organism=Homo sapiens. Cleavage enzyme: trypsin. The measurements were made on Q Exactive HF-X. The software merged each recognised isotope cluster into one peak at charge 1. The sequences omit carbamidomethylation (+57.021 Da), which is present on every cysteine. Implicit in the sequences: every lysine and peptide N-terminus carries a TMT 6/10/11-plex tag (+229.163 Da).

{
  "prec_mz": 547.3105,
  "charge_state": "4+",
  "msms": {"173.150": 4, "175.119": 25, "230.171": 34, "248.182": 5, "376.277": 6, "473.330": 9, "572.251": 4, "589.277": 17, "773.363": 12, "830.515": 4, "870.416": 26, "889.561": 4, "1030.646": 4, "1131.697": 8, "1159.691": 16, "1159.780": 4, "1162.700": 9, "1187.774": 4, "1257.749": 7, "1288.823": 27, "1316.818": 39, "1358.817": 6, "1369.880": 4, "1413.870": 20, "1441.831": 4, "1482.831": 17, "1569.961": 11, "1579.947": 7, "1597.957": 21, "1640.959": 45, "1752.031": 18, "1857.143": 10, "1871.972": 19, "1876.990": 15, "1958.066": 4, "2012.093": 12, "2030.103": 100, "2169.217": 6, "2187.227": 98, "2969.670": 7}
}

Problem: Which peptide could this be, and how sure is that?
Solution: GKGEKEPPSPGMER (prob. 99%)

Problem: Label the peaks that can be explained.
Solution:
- 1316.82: b6
- 230.17: tag ion
- 1288.82: a6
- 870.42: y8
- 175.12: y1
- 1597.96: b9
- 1413.87: b7
- 1752.03: b11
- 589.28: y5
- 773.36: y7
- 1569.96: a9
- 1579.95: b9-H2O
- 830.52: b4
- 1159.78: a5
- 572.25: y5-NH3
- 1187.77: b5

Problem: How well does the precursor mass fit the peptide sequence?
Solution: m/z (calc) = 547.3106; error = -0.2 ppm.

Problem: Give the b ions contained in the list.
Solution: b4, b5, b6, b7, b9 and b11.

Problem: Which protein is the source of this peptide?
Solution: Ribosomal RNA processing protein 1 homolog A (RRP1, P56182), residues 375 to 388.